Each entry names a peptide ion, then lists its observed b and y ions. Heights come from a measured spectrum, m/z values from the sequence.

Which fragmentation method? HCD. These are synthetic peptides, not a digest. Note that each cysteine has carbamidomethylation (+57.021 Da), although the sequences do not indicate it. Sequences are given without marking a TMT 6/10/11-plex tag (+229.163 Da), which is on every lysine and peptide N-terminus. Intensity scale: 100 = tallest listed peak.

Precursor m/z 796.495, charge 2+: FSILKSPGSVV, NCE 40
#1 217.15	3 "y(2)"
#2 377.24	64 "b(1)"
#3 458.26	24 "y(5)"
#4 464.27	100 "b(2)"
#5 524.35	57 "b(5) 2+"
#6 545.29	7 "y(6)"
#7 567.87	44 "b(6) 2+"
#8 577.35	82 "b(3)"
#9 616.39	3 "b(7) 2+"
#10 644.91	28 "b(8) 2+"
#11 688.42	39 "b(9) 2+"
#12 690.44	59 "b(4)"
#13 737.96	5 "b(10) 2+"
#14 902.55	16 "y(7)"
#15 1015.63	9 "y(8)"
#16 1047.70	7 "b(5)"
#17 1128.72	3 "y(9)"
#18 1134.73	4 "b(6)"
#19 1215.75	7 "y(10)"

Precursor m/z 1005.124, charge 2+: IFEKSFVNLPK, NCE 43
#1 343.25	36 "b(1)"
#2 376.28	25 "y(1)"
#3 473.33	100 "y(2)"
#4 490.32	17 "b(2)"
#5 532.33	6 "b(5) 2+"
#6 586.41	9 "y(3)"
#7 605.87	11 "b(6) 2+"
#8 619.37	24 "b(3)"
#9 655.40	6 "b(7) 2+"
#10 700.46	8 "y(4)"
#11 712.42	17 "b(8) 2+"
#12 799.52	2 "y(5)"
#13 976.62	14 "b(4)"
#14 1033.62	2 "y(7)"
#15 1063.66	11 "b(5)"
#16 1210.72	10 "b(6)"
#17 1309.79	5 "b(7)"
#18 1423.83	11 "b(8)"

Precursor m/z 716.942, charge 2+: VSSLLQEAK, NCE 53
#1 329.24	86 "b(1)"
#2 376.28	33 "y(1)"
#3 416.27	74 "b(2)"
#4 447.31	24 "y(2)"
#5 503.30	100 "b(3)"
#6 576.36	9 "y(3)"
#7 616.39	41 "b(4)"
#8 704.41	4 "y(4)"
#9 729.47	10 "b(5)"
#10 817.50	2 "y(5)"
#11 857.53	4 "b(6)"

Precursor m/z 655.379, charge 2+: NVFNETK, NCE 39
#1 344.21	100 "b(1)"
#2 376.28	39 "y(1)"
#3 443.28	57 "b(2)"
#4 477.32	42 "y(2)"
#5 590.35	25 "b(3)"
#6 606.37	17 "y(3)"
#7 704.39	20 "b(4)"
#8 720.41	27 "y(4)"
#9 833.44	20 "b(5)"
#10 867.48	32 "y(5)"
#11 934.48	7 "b(6)"
#12 966.55	13 "y(6)"

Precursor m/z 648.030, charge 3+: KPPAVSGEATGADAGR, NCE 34
#1 175.12	11 "y(1)"
#2 232.14	3 "y(2)"
#3 294.22	40 "b(1) 2+"
#4 303.18	100 "y(3)"
#5 342.74	9 "b(2) 2+"
#6 391.27	2 "b(3) 2+"
#7 418.20	6 "y(4)"
#8 426.79	54 "b(4) 2+"
#9 476.32	45 "b(5) 2+"
#10 489.24	4 "y(5)"
#11 519.84	23 "b(6) 2+"
#12 546.26	16 "y(6)"
#13 548.35	13 "b(7) 2+"
#14 587.43	53 "b(1)"
#15 612.87	45 "b(8) 2+"
#16 629.80	4 "y(14) 2+"
#17 647.31	20 "y(7)"
#18 678.33	44 "y(15) 2+"
#19 698.91	15 "b(10) 2+"
#20 718.35	15 "y(8)"
#21 727.42	9 "b(11) 2+"
#22 762.94	5 "b(12) 2+"
#23 820.46	42 "b(13) 2+"
#24 847.39	4 "y(9)"
#25 852.57	3 "b(4)"
#26 855.97	3 "b(14) 2+"
#27 884.49	3 "b(15) 2+"
#28 904.41	12 "y(10)"
#29 951.64	2 "b(5)"
#30 991.44	26 "y(11)"
#31 1038.67	1 "b(6)"
#32 1090.51	9 "y(12)"
#33 1161.55	2 "y(13)"
#34 1224.74	1 "b(8)"
#35 1258.60	4 "y(14)"
#36 1355.66	17 "y(15)"

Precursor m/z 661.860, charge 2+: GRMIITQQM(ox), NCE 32
#1 166.05	34 "y(1)"
#2 294.11	8 "y(2)"
#3 344.21	5 "b(4) 2+"
#4 400.75	9 "b(5) 2+"
#5 422.17	3 "y(3)"
#6 443.29	5 "b(2)"
#7 451.28	14 "b(6) 2+"
#8 515.31	50 "b(7) 2+"
#9 574.33	4 "b(3)"
#10 579.34	100 "b(8) 2+"
#11 687.42	12 "b(4)"
#12 800.50	22 "b(5)"
#13 901.55	18 "b(6)"
#14 1029.61	41 "b(7)"
#15 1157.67	10 "b(8)"

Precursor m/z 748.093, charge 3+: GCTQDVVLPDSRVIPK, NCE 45
#1 237.17	1 "y(2) 2+"
#2 287.19	11 "b(1)"
#3 376.28	27 "y(1)"
#4 447.22	14 "b(2)"
#5 464.81	30 "y(6) 2+"
#6 473.33	78 "y(2)"
#7 548.27	10 "b(3)"
#8 570.85	2 "y(8) 2+"
#9 586.41	7 "y(3)"
#10 676.33	8 "b(4)"
#11 685.48	3 "y(4)"
#12 726.46	2 "y(11) 2+"
#13 779.40	2 "b(12) 2+"
#14 791.36	100 "b(5)"
#15 890.42	27 "b(6)"
#16 928.61	12 "y(6)"
#17 989.49	16 "b(7)"
#18 1102.58	6 "b(8)"
#19 1140.69	6 "y(8)"
#20 1253.78	2 "y(9)"
#21 1314.66	1 "b(10)"
#22 1352.85	1 "y(10)"

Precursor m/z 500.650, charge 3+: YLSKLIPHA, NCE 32
#1 227.11	9 "y(2)"
#2 324.17	23 "y(3)"
#3 475.81	27 "b(4) 2+"
#4 532.35	70 "b(5) 2+"
#5 588.89	100 "b(6) 2+"
#6 637.42	1 "b(7) 2+"

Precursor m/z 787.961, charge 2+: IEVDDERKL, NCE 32
#1 343.25	17 "b(1)"
#2 472.30	17 "b(2)"
#3 686.39	50 "b(4)"
#4 722.41	33 "b(8) 2+"
#5 774.50	100 "y(4)"
#6 801.42	83 "b(5)"
#7 889.53	33 "y(5)"

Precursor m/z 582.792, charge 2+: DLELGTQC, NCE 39
#1 179.05	49 "y(1)"
#2 307.11	3 "y(2)"
#3 345.20	25 "b(1)"
#4 458.28	24 "b(2)"
#5 587.32	100 "b(3)"
#6 700.41	31 "b(4)"
#7 757.43	37 "b(5)"
#8 858.48	9 "b(6)"
#9 986.54	2 "b(7)"

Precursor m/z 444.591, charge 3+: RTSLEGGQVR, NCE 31
#1 175.12	65 "y(1)"
#2 193.64	6 "b(1) 2+"
#3 244.16	6 "b(2) 2+"
#4 274.19	12 "y(2)"
#5 287.68	12 "b(3) 2+"
#6 402.25	6 "y(3)"
#7 408.74	29 "b(5) 2+"
#8 423.23	6 "y(8) 2+"
#9 437.25	6 "b(6) 2+"
#10 459.27	12 "y(4)"
#11 465.76	21 "b(7) 2+"
#12 516.29	100 "y(5)"
#13 529.79	91 "b(8) 2+"
#14 579.33	24 "b(9) 2+"
#15 645.33	53 "y(6)"
#16 758.42	9 "y(7)"
#17 845.45	9 "y(8)"
#18 930.52	6 "b(7)"
#19 946.50	6 "y(9)"
#20 1058.58	9 "b(8)"

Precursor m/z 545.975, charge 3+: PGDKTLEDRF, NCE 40
#1 166.09	15 "y(1)"
#2 322.19	100 "y(2)"
#3 327.22	1 "b(1)"
#4 384.24	7 "b(2)"
#5 428.77	17 "b(4) 2+"
#6 437.21	45 "y(3)"
#7 479.29	34 "b(5) 2+"
#8 499.27	59 "b(3)"
#9 535.83	21 "b(6) 2+"
#10 566.26	4 "y(4)"
#11 569.33	25 "y(7) 2+"
#12 600.36	26 "b(7) 2+"
#13 626.84	3 "y(8) 2+"
#14 655.35	4 "y(9) 2+"
#15 657.87	47 "b(8) 2+"
#16 679.34	5 "y(5)"
#17 780.39	6 "y(6)"

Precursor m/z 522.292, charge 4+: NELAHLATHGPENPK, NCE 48
#1 237.17	13 "y(2) 2+"
#2 344.21	23 "b(1)"
#3 376.28	62 "y(1)"
#4 397.72	69 "b(5) 2+"
#5 406.23	3 "b(9) 3+"
#6 407.24	3 "y(5) 2+"
#7 454.26	19 "b(6) 2+"
#8 473.26	93 "b(2)"
#9 473.33	100 "y(2)"
#10 489.78	16 "b(7) 2+"
#11 504.28	2 "y(7) 2+"
#12 540.31	4 "b(8) 2+"
#13 586.34	62 "b(3)"
#14 637.35	2 "b(10) 2+"
#15 657.38	95 "b(4)"
#16 716.41	3 "y(4)"
#17 794.44	18 "b(5)"
#18 813.47	3 "y(5)"
#19 870.49	5 "y(6)"
#20 907.52	5 "b(6)"
#21 978.56	3 "b(7)"

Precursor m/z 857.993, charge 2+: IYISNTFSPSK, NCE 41
#1 343.25	100 "b(1)"
#2 376.28	34 "y(1)"
#3 463.31	11 "y(2)"
#4 506.32	96 "b(2)"
#5 560.36	87 "y(3)"
#6 619.40	32 "b(3)"
#7 647.39	40 "y(4)"
#8 706.43	19 "b(4)"
#9 794.46	15 "y(5)"
#10 820.48	17 "b(5)"
#11 895.51	10 "y(6)"
#12 921.52	14 "b(6)"
#13 1009.55	5 "y(7)"
#14 1068.59	6 "b(7)"
#15 1096.58	11 "y(8)"
#16 1155.62	5 "b(8)"
#17 1209.67	3 "y(9)"
#18 1372.73	3 "y(10)"